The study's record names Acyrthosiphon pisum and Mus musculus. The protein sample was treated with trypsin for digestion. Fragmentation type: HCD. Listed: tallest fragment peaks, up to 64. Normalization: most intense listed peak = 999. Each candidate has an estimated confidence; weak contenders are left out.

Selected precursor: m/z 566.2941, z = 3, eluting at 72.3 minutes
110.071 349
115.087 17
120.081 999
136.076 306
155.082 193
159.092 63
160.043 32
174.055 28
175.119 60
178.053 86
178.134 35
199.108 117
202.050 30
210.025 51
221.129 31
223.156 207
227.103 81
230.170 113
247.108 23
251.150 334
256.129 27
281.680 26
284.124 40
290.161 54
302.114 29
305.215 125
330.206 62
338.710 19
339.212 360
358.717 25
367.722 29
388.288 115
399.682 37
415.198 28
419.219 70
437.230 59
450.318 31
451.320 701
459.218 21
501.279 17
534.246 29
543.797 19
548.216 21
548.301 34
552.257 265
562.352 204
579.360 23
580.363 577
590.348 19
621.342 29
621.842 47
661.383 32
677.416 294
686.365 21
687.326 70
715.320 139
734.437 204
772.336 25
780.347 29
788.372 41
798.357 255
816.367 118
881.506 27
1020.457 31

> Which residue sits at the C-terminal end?
Residue: lysine (K).

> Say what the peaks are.
110.071 -> imm(H); 120.081 -> imm(F); 136.076 -> imm(Y); 155.082 -> GP internal; 159.092 -> imm(W); 199.108 -> PE-CO internal; 223.156 -> a2+; 227.103 -> PE internal; 251.150 -> b2+; 281.680 -> y2-H2O++; 284.124 -> GPE internal; 302.114 -> WD internal; 305.215 -> whole tag; 330.206 -> y3-H2O++; 339.212 -> y3++; 358.717 -> y4-H2O++; 367.722 -> y4++; 399.682 -> b6-H2O++; 415.198 -> LWD internal; 419.219 -> b3-H2O+; 437.230 -> b3+; 451.320 -> y1+; 534.246 -> b4-H2O+; 552.257 -> b4+; 562.352 -> y2-H2O+; 580.363 -> y2+; 677.416 -> y3+; 687.326 -> a5+; 715.320 -> b5+; 734.437 -> y4+; 788.372 -> a6+; 798.357 -> b6-H2O+; 816.367 -> b6+; 881.506 -> y5+; 1020.457 -> b8+

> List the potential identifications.
HLWDYTFGPEK[TMTpro] (99%)

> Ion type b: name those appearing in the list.
b2, b3, b4, b5, b6 and b8.